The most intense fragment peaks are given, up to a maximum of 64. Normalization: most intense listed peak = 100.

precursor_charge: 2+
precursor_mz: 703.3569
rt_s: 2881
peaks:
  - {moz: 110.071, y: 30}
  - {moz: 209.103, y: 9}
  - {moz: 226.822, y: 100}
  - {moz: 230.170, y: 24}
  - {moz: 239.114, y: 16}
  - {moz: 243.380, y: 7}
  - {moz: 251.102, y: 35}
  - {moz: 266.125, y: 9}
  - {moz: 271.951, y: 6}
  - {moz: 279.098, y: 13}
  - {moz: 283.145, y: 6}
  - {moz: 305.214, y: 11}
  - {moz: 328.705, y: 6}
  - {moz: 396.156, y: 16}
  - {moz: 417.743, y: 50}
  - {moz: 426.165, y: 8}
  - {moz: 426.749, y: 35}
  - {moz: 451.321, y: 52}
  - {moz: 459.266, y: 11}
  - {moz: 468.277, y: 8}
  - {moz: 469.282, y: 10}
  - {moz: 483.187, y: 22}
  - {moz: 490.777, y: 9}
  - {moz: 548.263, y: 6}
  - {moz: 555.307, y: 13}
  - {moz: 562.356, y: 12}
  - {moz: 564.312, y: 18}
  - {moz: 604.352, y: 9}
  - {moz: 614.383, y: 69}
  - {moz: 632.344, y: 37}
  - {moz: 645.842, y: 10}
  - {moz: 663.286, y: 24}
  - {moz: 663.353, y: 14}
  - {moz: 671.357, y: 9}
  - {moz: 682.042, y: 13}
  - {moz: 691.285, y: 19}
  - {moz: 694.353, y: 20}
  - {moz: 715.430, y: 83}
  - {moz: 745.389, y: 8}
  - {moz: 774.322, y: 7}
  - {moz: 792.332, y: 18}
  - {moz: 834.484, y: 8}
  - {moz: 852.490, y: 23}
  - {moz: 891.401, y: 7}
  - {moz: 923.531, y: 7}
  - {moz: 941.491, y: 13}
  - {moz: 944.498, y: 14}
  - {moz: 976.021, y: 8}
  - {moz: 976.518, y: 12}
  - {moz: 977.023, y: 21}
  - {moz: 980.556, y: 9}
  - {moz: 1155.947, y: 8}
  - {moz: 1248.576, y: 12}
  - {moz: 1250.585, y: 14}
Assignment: DYFGAHTYK(tmtpro), probability 0.99
Molecular formula: C60[13C]7H93N13[15N]2O18
Monoisotopic mass: 1404.6999 Da
Precursor mass error: -0.4 ppm
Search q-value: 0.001
Measured neutral mass: 1404.699 Da
Residues the ladder does not order: none
Peak assignments: imm H (110.07); internal AH (209.10); internal HT (239.11); a2 (251.10); internal GAH (266.13); b2 (279.10); whole tag (305.21); y4-H2O^2 (417.74); b3 (426.17); y4^2 (426.75); y1 (451.32); b4 (483.19); y6^2 (490.78); y7-H2O^2 (555.31); y7^2 (564.31); y2 (614.38); y8^2 (645.84); a6 (663.29); b6 (691.29); prec-H2O^2 (694.35); y3 (715.43); b7-H2O (774.32); b7 (792.33); y4-H2O (834.48); y4 (852.49); y5 (923.53); y6 (980.56)

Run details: Proteins were digested with trypsin. Note that the instrument was Orbitrap Fusion Lumos.